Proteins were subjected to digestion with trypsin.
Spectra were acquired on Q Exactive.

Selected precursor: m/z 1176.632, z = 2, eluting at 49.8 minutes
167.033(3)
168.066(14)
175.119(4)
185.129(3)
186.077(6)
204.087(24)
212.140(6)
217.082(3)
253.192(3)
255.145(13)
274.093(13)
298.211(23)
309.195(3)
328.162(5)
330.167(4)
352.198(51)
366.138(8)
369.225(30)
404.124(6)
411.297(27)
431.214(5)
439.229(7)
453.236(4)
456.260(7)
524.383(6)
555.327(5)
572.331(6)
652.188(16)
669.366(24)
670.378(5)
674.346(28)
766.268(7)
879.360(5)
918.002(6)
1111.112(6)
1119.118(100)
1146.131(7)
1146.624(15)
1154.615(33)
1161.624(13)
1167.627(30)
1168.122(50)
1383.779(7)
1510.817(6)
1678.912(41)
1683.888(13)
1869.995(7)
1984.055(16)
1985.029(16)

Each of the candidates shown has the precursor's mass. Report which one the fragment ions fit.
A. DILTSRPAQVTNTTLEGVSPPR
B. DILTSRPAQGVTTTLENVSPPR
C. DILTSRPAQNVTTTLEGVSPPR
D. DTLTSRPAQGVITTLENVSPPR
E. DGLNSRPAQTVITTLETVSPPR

D fits best. How many b and y ions match? 6 for A, 8 for B, 6 for C, 15 for D and 6 for E.

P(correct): 99%
Ion assignments: 175.12 is y1, 217.08 is b2, 255.15 is y2-NH3, 330.17 is b3, 352.20 is y3-NH3, 369.23 is y3, 431.21 is b4, 439.23 is y4-NH3, 456.26 is y4, 555.33 is y5, 669.37 is y6, 674.35 is b6, 918.00 is y17 2+, 1119.12 is y21 2+, 1167.63 is parent-H2O 2+, 1168.12 is parent-NH3 2+, 1510.82 is y14, 1678.91 is y16, 1683.89 is b16, 1984.06 is b19